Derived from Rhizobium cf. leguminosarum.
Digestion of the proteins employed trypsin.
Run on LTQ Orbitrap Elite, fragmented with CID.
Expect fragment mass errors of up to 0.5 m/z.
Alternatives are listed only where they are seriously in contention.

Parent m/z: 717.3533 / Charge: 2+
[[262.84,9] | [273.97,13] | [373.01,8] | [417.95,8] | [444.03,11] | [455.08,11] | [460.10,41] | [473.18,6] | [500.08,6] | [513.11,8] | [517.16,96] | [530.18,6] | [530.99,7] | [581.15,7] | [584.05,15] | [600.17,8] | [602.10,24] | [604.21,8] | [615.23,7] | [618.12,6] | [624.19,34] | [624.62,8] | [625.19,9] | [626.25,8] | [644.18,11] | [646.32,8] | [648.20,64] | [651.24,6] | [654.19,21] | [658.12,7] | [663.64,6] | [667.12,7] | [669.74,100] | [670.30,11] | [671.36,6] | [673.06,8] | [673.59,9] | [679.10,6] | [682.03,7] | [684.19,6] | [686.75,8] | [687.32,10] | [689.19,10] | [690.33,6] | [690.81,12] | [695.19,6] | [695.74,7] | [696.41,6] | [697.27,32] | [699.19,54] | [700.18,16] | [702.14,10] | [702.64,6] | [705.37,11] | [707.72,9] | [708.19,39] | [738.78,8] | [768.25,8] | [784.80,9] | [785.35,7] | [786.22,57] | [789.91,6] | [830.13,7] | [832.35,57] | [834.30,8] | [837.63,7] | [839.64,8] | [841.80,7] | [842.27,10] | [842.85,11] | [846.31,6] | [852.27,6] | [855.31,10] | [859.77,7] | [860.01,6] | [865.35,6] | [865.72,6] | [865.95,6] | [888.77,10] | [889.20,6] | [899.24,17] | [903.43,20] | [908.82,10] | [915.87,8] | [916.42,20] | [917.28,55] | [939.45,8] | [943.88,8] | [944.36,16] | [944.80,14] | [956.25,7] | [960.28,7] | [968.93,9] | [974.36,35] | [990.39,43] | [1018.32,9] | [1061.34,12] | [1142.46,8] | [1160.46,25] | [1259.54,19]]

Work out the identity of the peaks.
{"273.97": "y2 +VR", "460.10": "y3 +W", "517.16": "y4 +G", "648.20": "y5 +M", "832.35": "y7 +LA", "903.43": "y8 +A", "990.39": "y9 +S", "1061.34": "y10 +A", "624.19": "y11^2+ +W", "373.01": "b3 +ADW", "444.03": "b4 +A", "602.10": "b6 +SA", "786.22": "b8 +LA", "917.28": "b9 +M", "974.36": "b10 +G", "1160.46": "b11 +W", "1259.54": "b12 +V", "500.08": "y4-NH3", "513.11": "b5-H2O", "584.05": "b6-H2O", "697.27": "b7-H2O", "768.25": "b8-H2O", "899.24": "b9-H2O", "956.25": "b10-H2O", "1142.46": "b11-H2O", "708.19": "precursor-H2O^2+"}

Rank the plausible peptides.
ADWASALAMGWVR (99%)

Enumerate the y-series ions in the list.
y2, y3, y4, y5, y7, y8, y9, y10 and y11.

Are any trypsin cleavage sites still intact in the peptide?
Missed sites: 0.

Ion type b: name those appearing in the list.
b3, b4, b6, b8, b9, b10, b11 and b12.